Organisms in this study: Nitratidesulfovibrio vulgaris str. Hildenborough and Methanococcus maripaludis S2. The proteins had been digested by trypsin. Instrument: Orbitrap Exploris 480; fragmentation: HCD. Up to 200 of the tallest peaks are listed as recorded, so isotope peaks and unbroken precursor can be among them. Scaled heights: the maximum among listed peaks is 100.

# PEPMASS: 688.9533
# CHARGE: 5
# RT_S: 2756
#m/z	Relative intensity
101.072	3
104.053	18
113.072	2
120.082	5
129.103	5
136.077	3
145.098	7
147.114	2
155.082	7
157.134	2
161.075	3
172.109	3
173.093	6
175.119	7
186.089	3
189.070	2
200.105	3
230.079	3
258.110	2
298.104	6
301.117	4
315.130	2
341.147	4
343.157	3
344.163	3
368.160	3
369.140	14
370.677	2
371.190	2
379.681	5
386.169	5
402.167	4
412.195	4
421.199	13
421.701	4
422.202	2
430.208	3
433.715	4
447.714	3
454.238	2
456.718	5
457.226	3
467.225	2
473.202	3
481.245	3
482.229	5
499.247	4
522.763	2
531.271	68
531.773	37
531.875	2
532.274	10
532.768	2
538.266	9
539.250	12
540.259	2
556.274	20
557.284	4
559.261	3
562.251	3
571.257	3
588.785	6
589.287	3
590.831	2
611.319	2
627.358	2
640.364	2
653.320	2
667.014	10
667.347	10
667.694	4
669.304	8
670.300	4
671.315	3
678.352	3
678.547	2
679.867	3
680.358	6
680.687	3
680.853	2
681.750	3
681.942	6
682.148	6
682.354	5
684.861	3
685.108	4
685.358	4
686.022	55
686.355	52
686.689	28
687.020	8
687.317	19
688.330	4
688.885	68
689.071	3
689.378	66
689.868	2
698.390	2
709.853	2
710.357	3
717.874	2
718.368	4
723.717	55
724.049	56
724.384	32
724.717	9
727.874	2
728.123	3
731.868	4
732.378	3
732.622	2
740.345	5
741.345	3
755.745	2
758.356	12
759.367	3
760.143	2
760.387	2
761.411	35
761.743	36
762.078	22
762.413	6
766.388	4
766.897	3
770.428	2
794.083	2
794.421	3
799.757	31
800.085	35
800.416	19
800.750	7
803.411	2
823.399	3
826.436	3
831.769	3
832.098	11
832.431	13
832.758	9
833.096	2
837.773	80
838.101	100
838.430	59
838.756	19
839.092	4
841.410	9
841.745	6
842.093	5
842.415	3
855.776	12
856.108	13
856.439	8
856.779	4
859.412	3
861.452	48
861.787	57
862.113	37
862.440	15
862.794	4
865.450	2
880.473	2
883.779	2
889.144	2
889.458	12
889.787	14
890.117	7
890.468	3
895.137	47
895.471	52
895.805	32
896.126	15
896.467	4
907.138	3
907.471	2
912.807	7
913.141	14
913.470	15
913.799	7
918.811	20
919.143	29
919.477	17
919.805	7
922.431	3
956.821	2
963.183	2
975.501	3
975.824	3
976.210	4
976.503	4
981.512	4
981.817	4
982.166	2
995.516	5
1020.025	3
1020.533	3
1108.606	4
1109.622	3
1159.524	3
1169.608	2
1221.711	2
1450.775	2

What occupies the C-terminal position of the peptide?
Arginine, written R.

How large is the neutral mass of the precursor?
3439.730 Da, the result of (m/z minus 1.00728) times 5.

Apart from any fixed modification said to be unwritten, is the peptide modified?
No, none.

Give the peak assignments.
y1 175.119 | y8²⁺ 531.271 | y9²⁺ 588.785 | y10²⁺ 653.320 | y11²⁺ 709.853 | y12²⁺ 766.388 | y16³⁺ 667.014 | y17³⁺ 686.022 | y18³⁺ 723.717 | y19³⁺ 761.411 | y20³⁺ 799.757 | y21³⁺ 837.773 | y22³⁺ 861.452 | y23³⁺ 895.137 | y24³⁺ 918.811 | y26³⁺ 981.512 | b2 200.105 | b3 315.130 | b4 386.169 | b5 499.247 | b6 556.274 | b7 687.317 | b8 758.356 | b9 859.412 | b12 1159.524 | y7-NH3²⁺ 454.238 | y8-NH3²⁺ 522.763 | y17-NH3²⁺ 1020.025 | b3-NH3 298.104 | b4-H2O 368.160 | b4-NH3 369.140 | b5-H2O 481.245 | b5-NH3 482.229 | b6-H2O 538.266 | b6-NH3 539.250 | b7-H2O 669.304 | b8-H2O 740.345 | b18-NH3²⁺ 889.458 | a1 101.072 | a2 172.109 | p-H2O⁵⁺ 685.358 | internal AT-CO 145.098 | internal GP 155.082 | internal GM-CO 161.075 | internal AT 173.093 | internal AN 186.089 | internal GM 189.070 | internal ND 230.079 | internal ADA 258.110 | internal AND 301.117 | internal TAND 402.167 | Imm-M 104.053 | Imm-Y 136.077 | y8²⁺ iso1 531.773 | y8²⁺ iso2 532.274 | b6-NH3 iso1 540.259 | y9²⁺ iso1 589.287 | y16³⁺ iso1 667.347 | y17³⁺ iso1 686.355 | y17³⁺ iso2 686.689 | y17³⁺ iso3 687.020 | y11²⁺ iso1 710.357 | y18³⁺ iso1 724.049 | y18³⁺ iso2 724.384 | y18³⁺ iso3 724.717 | b8-H2O iso1 741.345 | y19³⁺ iso1 761.743 | y19³⁺ iso2 762.078 | y19³⁺ iso3 762.413 | y20³⁺ iso1 800.085 | y20³⁺ iso2 800.416 | y20³⁺ iso3 800.750 | y21³⁺ iso1 838.101 | y21³⁺ iso2 838.430 | y22³⁺ iso1 861.787 | y23³⁺ iso1 895.471 | y23³⁺ iso2 895.805 | y24³⁺ iso1 919.143 | y24³⁺ iso2 919.477 | y24³⁺ iso3 919.805 | y17-NH3²⁺ iso1 1020.533

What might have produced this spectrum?
1) QADALGMATANDLIGPVRDILEDHGIRYMER: 0.99

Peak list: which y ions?
y1, y8, y9, y10, y11, y12, y16, y17, y18, y19, y20, y21, y22, y23, y24 and y26.

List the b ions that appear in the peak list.
b2, b3, b4, b5, b6, b7, b8, b9 and b12.